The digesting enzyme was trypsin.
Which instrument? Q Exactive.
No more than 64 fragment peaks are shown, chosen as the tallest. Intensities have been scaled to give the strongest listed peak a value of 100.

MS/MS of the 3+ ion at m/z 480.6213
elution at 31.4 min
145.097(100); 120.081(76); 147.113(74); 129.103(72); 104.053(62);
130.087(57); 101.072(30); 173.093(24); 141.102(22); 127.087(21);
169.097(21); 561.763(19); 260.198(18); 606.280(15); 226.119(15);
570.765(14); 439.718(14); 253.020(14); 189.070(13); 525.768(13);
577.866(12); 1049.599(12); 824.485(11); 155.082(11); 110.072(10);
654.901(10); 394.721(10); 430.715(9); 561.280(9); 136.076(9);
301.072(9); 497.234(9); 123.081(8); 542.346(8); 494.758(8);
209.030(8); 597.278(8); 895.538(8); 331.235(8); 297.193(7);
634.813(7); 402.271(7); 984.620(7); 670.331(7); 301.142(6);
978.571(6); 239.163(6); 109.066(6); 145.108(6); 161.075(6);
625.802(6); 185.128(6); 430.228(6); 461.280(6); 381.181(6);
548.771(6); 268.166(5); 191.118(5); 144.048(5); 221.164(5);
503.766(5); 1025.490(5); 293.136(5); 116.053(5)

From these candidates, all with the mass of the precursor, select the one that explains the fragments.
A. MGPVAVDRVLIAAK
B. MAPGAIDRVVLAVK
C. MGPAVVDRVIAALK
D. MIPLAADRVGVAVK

Which one? C, MGPAVVDRVIAALK. b and y ions matched in the spectrum: 8 for A, 3 for B, 10 for C and 2 for D.

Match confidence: 99%
Fragment matches:
| m/z | ion |
|---|---|
| 147.113 | y1 |
| 260.198 | y2 |
| 331.235 | y3 |
| 402.271 | y4 |
| 984.620 | y9 |
| 542.346 | y10++ |
| 577.866 | y11++ |
| 654.901 | y13++ |
| 189.070 | b2 |
| 670.331 | b7 |
| 129.103 | y1-H2O |
| 130.087 | y1-NH3 |
| 161.075 | a2 |
| 226.119 | int. GPA |
| 268.166 | int. PAV |
| 104.053 | immonium M |